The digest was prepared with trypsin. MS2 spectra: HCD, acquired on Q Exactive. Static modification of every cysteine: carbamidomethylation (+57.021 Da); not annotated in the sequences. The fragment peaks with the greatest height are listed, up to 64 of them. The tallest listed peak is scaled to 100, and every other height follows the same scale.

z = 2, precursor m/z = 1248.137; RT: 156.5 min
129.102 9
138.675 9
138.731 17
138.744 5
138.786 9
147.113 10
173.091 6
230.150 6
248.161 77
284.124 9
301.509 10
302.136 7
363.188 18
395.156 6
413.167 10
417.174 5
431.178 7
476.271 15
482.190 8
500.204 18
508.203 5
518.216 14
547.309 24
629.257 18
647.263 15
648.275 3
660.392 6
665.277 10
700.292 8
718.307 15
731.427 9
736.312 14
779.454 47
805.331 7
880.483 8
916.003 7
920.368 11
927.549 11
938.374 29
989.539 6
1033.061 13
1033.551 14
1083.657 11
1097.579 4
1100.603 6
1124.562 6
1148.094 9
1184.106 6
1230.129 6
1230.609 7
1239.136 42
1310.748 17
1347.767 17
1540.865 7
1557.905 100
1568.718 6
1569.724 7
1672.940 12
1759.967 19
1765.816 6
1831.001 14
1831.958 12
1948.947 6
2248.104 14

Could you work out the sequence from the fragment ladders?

The 2+ precursor ion, m/z 1248.137, has neutral mass 2494.259 Da.

y series, C-terminal residue first, counted from water plus a proton (19.018):
y1 147.113: +128.095 = K
y2 248.161: +101.048 = T
y3 363.188: +115.027 = D
y4 476.271: +113.083 = L/I
y5 547.309: +71.038 = A
y6 660.392: +113.083 = L/I
y7 731.427: +71.035 = A
y9 927.549: +196.122 = a gap (could be P + V, in either order)
y10 1083.657: +156.108 = R
y12 1347.767: +264.110 = a gap (could be T + Y, in either order)
y14 1557.905: +210.138 = a gap (could be L/I + P, in either order)
y15 1672.940: +115.035 = D
y16 1759.967: +87.027 = S
y17 1831.001: +71.034 = A
Gap from the last y ion to MH+: 664.27 = an unread stretch

Start at 1.007 (a proton) and follow the b series from the N-terminus:
b? 302.136: +301.129 = an unread stretch
b? 431.178: +129.042 = E
b? 518.216: +87.038 = S
b? 665.277: +147.061 = F
b? 736.312: +71.035 = A
b? 938.374: +202.062 = a gap (could be A + M, or D + S, in either order)
b? 1568.718: +630.344 = an unread stretch
b? 1948.947: +380.229 = an unread stretch
b? 2248.104: +299.157 = a gap (could be L/I + W, in either order)
MH+ - H2O - last b ion: 229.15 = a gap (could be K + T, in either order)

From these steps alone: [301.129 Da]ESFASD[210.138 Da][264.110 Da]R[196.122 Da]ALALDTK. Each L may be isoleucine.

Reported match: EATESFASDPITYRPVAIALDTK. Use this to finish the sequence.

301.129 Da is EAT, whose residues add up to 301.127.
210.138 Da is PI, whose residues add up to 210.137.
264.110 Da is TY, whose residues add up to 264.111.
196.122 Da is PV, whose residues add up to 196.121.
The peptide's calculated mass is 2494.259 Da.

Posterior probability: 99%
Fragment assignments:
y1	147.113
y2	248.161
y3	363.188
y4	476.271
y5	547.309
y6	660.392
y7	731.427
y9	927.549
y10	1083.657
y12	1347.767
y14	1557.905
y14++	779.454
y15	1672.940
y16	1759.967
y16++	880.483
y17	1831.001
y17++	916.003
y18++	989.539
y19++	1033.061
y20++	1097.579
y21++	1148.094
b3	302.136
b4	431.178
b5	518.216
b6	665.277
b7	736.312
b9	938.374
b14	1568.718
b18	1948.947
b21	2248.104
b21++	1124.562
y1-H2O	129.102
y2-H2O	230.150
y14-NH3	1540.865
b3-H2O	284.124
b4-H2O	413.167
b5-H2O	500.204
b6-H2O	647.263
b7-H2O	718.307
b8-H2O	805.331
b9-H2O	920.368
a2	173.091
precursor-H2O++	1239.136
b14 13C	1569.724